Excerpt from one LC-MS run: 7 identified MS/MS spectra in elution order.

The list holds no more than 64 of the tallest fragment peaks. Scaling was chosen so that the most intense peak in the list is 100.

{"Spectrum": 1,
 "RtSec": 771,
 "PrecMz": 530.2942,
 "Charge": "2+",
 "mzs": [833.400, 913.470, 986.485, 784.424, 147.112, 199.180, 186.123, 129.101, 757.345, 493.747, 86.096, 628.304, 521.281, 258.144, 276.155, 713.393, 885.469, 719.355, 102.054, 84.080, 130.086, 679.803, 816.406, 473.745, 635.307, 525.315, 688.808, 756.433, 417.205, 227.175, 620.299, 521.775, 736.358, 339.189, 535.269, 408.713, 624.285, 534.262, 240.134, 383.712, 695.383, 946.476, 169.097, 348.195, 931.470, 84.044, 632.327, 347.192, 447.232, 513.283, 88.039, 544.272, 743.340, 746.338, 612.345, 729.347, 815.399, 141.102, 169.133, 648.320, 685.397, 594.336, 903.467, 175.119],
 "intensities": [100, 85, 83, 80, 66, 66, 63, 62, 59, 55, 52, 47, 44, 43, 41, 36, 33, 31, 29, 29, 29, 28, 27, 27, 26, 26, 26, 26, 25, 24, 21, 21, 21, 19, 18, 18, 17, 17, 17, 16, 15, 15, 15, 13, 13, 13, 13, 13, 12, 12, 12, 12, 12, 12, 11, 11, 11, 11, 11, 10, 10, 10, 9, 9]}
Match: RSPALSTAEK, 0.99
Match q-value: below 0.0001 | From protein: N-acetylgalactosaminide beta-1,3-galactosyltransferase (TGME49_239752, S8FAQ9) | Observed mass: 1058.574 Da
What each peak is: 913.47 is b9+ | 784.42 is b8+ | 147.11 is y1+ | 129.10 is y1-H2O+ | 86.10 is L/I immonium | 521.28 is prec-H2O++ | 258.14 is y2-H2O+ | 276.16 is y2+ | 713.39 is b7+ | 885.47 is y9-H2O+ | 102.05 is E immonium | 84.08 is K-NH3 immonium | 130.09 is y1-NH3+ | 525.32 is b5+ | 756.43 is a8+ | 521.78 is prec-NH3++ | 535.27 is y5+ | 383.71 is b8-H2O++ | 695.38 is b7-H2O+ | 348.20 is b7-H2O++ | 84.04 is E-H2O immonium | 347.19 is y3+ | 612.35 is b6+ | 685.40 is a7+ | 594.34 is b6-H2O+ | 903.47 is y9+

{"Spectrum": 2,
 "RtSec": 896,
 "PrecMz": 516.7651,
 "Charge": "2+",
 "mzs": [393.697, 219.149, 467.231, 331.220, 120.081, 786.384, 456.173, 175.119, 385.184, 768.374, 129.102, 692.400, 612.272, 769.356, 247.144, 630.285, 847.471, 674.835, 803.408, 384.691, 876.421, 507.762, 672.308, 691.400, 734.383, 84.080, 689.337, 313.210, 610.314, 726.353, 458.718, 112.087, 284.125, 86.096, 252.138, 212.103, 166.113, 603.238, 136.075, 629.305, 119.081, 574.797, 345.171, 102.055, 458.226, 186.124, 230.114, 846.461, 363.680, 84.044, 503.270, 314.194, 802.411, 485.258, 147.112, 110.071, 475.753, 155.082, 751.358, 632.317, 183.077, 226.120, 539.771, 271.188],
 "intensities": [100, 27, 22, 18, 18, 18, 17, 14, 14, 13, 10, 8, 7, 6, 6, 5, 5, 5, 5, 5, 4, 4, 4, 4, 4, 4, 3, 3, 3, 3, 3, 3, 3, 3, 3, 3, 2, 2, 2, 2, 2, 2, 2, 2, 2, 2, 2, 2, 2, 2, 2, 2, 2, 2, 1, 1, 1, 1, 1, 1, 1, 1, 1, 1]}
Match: VFPGEGDRR, 0.99
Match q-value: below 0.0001 | From protein: Arginine decarboxylase (TGME49_280700, A0A125YK43) | Observed mass: 1031.516 Da
What each peak is: 393.70 is y7++ | 219.15 is a2+ | 467.23 is y8++ | 331.22 is y2+ | 120.08 is F immonium | 786.38 is y7+ | 456.17 is int PGEGD | 175.12 is y1+ | 385.18 is y7-NH3++ | 768.37 is y7-H2O+ | 612.27 is int PGEGDR | 769.36 is y7-NH3+ | 247.14 is b2+ | 384.69 is y7-H2O++ | 507.76 is prec-H2O++ | 672.31 is y6-NH3+ | 689.34 is y6+ | 313.21 is y2-H2O+ | 458.72 is y8-NH3++ | 112.09 is R-NH3 immonium | 284.13 is int PGE | 252.14 is y4++ | 345.17 is y6++ | 102.06 is E immonium | 458.23 is y8-H2O++ | 84.04 is E-H2O immonium | 503.27 is y4+ | 314.19 is y2-NH3+ | 485.26 is y4-H2O+ | 155.08 is int PG | 632.32 is y5+

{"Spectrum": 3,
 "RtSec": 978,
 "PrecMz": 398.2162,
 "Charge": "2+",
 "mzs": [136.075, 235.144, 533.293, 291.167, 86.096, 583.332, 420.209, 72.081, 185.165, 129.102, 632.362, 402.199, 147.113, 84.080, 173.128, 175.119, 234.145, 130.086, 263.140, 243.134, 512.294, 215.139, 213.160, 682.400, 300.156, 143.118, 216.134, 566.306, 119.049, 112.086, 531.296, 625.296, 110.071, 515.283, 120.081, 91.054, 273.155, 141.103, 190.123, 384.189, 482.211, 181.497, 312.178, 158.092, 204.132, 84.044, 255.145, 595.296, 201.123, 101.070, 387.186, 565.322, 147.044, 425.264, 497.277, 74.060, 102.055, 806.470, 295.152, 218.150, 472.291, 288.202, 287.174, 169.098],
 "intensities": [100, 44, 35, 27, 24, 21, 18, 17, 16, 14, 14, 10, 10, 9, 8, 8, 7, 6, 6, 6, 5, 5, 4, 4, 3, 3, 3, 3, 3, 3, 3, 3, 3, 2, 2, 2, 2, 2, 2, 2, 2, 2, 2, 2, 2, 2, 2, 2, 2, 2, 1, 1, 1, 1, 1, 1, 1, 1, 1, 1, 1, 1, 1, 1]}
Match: YVIEGSK, 0.99
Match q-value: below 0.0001 | From protein: Proliferation-associated protein 2G4, putative (TGME49_279390, S8GGC0) | Observed mass: 794.418 Da
What each peak is: 136.08 is Y immonium | 235.14 is a2+ | 533.29 is y5+ | 291.17 is y3+ | 86.10 is L/I immonium | 420.21 is y4+ | 72.08 is V immonium | 185.17 is int VI-CO | 129.10 is y1-H2O+ | 632.36 is y6+ | 402.20 is y4-H2O+ | 147.11 is y1+ | 84.08 is K-NH3 immonium | 234.15 is y2+ | 130.09 is y1-NH3+ | 263.14 is b2+ | 243.13 is int IE | 215.14 is int IE-CO | 213.16 is int VI | 300.16 is int IEG | 216.13 is y2-H2O+ | 515.28 is y5-H2O+ | 273.16 is y3-H2O+ | 84.04 is E-H2O immonium | 387.19 is int IEGS | 102.06 is E immonium

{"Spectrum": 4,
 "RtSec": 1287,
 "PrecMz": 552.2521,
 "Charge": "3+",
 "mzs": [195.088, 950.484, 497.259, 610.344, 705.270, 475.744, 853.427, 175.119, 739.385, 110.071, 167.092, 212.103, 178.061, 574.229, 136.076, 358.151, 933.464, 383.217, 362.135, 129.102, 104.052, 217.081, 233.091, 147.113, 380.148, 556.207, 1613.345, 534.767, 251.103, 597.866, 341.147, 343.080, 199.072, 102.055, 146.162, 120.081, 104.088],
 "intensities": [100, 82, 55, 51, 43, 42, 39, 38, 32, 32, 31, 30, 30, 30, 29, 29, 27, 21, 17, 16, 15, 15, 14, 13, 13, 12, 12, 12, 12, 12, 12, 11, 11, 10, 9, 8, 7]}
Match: GHYSEMPNELNHAR, 0.99
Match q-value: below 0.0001 | From protein: Transmembrane protein (TGME49_204340, S8F2P8) | Observed mass: 1653.734 Da
What each peak is: 195.09 is b2+ | 950.48 is y8+ | 497.26 is y4+ | 610.34 is y5+ | 705.27 is b6+ | 475.74 is y8++ | 853.43 is y7+ | 175.12 is y1+ | 739.39 is y6+ | 110.07 is H immonium | 167.09 is a2+ | 212.10 is int PN | 574.23 is b5+ | 136.08 is Y immonium | 358.15 is b3+ | 933.46 is y8-NH3+ | 383.22 is y3+ | 362.14 is int YSE-H2O | 104.05 is M immonium | 217.08 is int SE | 233.09 is int YS-H2O | 380.15 is int YSE | 251.10 is int YS | 341.15 is int PNE | 199.07 is int SE-H2O | 102.06 is E immonium

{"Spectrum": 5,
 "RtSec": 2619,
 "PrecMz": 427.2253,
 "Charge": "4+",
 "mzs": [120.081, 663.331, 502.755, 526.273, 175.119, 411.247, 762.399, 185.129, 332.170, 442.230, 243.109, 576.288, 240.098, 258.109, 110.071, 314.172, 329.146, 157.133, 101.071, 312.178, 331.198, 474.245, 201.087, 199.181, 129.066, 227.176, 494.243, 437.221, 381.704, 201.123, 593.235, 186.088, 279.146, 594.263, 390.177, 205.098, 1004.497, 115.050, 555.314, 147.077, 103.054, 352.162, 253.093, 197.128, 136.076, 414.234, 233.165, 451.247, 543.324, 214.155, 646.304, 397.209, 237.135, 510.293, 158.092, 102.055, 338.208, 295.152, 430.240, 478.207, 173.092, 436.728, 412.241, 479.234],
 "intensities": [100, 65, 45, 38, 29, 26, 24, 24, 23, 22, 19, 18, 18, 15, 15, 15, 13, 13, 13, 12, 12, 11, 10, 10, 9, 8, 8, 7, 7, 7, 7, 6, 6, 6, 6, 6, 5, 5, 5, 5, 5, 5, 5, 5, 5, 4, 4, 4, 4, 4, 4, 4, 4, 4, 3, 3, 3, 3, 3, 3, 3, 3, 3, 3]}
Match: LAEQIFGGQVHDVHR, 0.99
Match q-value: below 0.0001 | From protein: HEAT repeat-containing protein 1 (TGME49_311030, A0A125YY44) | Observed mass: 1704.872 Da
What each peak is: 120.08 is F immonium | 663.33 is y5+ | 502.76 is y9++ | 526.27 is y4+ | 175.12 is y1+ | 411.25 is y3+ | 762.40 is y6+ | 185.13 is b2+ | 332.17 is y5++ | 442.23 is b4+ | 243.11 is int GGQ | 576.29 is y10++ | 240.10 is int EQ-H2O | 258.11 is int EQ | 110.07 is H immonium | 314.17 is b3+ | 329.15 is int AEQ | 157.13 is a2+ | 101.07 is Q immonium | 312.18 is y2+ | 474.25 is y8++ | 201.09 is int AE | 494.24 is y9-NH3++ | 437.22 is y7-NH3++ | 381.70 is y6++ | 186.09 is int GQ | 390.18 is int FGGQ | 205.10 is int FG | 1004.50 is y9+ | 115.05 is int GG | 555.31 is b5+ | 352.16 is int VHD | 253.09 is int HD | 414.23 is a4+ | 646.30 is y5-NH3+ | 237.14 is int VH | 158.09 is y1-NH3+ | 102.06 is E immonium | 295.15 is y2-NH3+ | 173.09 is int AE-CO | 436.73 is y7-H2O++

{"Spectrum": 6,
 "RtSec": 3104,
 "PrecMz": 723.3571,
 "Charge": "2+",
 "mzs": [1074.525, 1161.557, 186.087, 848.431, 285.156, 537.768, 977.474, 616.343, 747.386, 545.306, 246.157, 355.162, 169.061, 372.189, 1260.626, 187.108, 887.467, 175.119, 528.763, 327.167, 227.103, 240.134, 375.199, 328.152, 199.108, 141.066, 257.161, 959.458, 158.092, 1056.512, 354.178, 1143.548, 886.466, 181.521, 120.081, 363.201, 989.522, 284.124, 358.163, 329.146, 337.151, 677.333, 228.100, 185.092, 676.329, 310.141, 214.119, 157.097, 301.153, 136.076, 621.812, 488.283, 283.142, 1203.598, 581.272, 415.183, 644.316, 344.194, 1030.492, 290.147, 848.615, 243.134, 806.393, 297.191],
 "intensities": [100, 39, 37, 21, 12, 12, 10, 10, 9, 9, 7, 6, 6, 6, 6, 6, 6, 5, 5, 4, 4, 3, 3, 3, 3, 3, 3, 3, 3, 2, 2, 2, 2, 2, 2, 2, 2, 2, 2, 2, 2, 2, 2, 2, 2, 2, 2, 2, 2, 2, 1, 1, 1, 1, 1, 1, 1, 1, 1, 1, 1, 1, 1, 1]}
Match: ANVSPETMAGIEAR, 0.99
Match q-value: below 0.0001 | From protein: Nuclear factor NF7 (TGME49_248810, S8ES02) | Observed mass: 1444.700 Da
What each peak is: 1074.53 is y10+ | 1161.56 is y11+ | 186.09 is b2+ | 848.43 is y8+ | 285.16 is b3+ | 537.77 is y10++ | 977.47 is y9+ | 616.34 is y6+ | 747.39 is y7+ | 545.31 is y5+ | 246.16 is y2+ | 355.16 is b4-NH3+ | 169.06 is b2-NH3+ | 372.19 is b4+ | 1260.63 is y12+ | 187.11 is int VS | 175.12 is y1+ | 528.76 is y10-H2O++ | 227.10 is int PE | 375.20 is y3+ | 328.15 is int PET | 199.11 is int PE-CO | 257.16 is a3+ | 959.46 is y9-H2O+ | 158.09 is a2+ | 1056.51 is y10-H2O+ | 354.18 is b4-H2O+ | 1143.55 is y11-H2O+ | 185.09 is int SP | 310.14 is int PET-H2O | 214.12 is int NV | 157.10 is int SP-CO | 301.15 is int NVS | 621.81 is y12-H2O++ | 488.28 is y4+ | 283.14 is int NVS-H2O | 415.18 is int SPET | 344.19 is a4+
Likely also present: IEDVTPIPTDSTR, 2+, precursor 722.37. Ions: 243.13 is b2+ | 358.16 is b3+ | 363.20 is y3+ | 676.33 is y6+ | 886.47 is y8+

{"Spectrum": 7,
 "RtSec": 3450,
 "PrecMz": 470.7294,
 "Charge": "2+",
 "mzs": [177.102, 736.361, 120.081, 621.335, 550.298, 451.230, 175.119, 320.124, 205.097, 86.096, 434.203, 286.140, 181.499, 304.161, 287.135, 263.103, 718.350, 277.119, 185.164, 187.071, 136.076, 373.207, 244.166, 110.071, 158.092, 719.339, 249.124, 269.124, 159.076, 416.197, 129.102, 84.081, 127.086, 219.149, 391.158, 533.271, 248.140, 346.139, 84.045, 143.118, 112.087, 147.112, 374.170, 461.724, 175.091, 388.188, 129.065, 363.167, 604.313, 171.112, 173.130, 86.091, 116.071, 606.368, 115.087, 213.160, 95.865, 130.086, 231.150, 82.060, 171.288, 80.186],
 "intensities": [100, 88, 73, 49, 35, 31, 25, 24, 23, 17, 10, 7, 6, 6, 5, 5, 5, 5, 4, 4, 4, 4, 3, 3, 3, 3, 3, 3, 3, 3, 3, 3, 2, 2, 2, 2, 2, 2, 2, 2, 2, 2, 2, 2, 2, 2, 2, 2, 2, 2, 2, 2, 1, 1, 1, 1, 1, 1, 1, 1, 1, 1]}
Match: GFDAVFER, 0.99
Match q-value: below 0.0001 | From protein: Cell-cycle-control protein (Translation regulation), putative (TGME49_320430, A0A125YY09) | Observed mass: 939.444 Da
What each peak is: 177.10 is a2+ | 736.36 is y6+ | 120.08 is F immonium | 621.34 is y5+ | 550.30 is y4+ | 451.23 is y3+ | 175.12 is y1+ | 320.12 is b3+ | 205.10 is b2+ | 434.20 is y3-NH3+ | 286.14 is int DAV | 304.16 is y2+ | 287.14 is y2-NH3+ | 263.10 is int FD | 718.35 is y6-H2O+ | 277.12 is int FE | 187.07 is int DA | 158.09 is y1-NH3+ | 719.34 is y6-NH3+ | 249.12 is int FE-CO | 159.08 is int DA-CO | 391.16 is b4+ | 533.27 is y4-NH3+ | 84.05 is E-H2O immonium | 143.12 is int AV-CO | 112.09 is R-NH3 immonium | 461.72 is prec-H2O++ | 363.17 is a4+ | 604.31 is y5-NH3+ | 171.11 is int AV

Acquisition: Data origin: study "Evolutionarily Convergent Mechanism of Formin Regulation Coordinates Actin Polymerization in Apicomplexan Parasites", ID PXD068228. Sample: Toxoplasma gondii ME49. The proteins were cleaved with trypsin. Instrument for these spectra: Orbitrap Eclipse.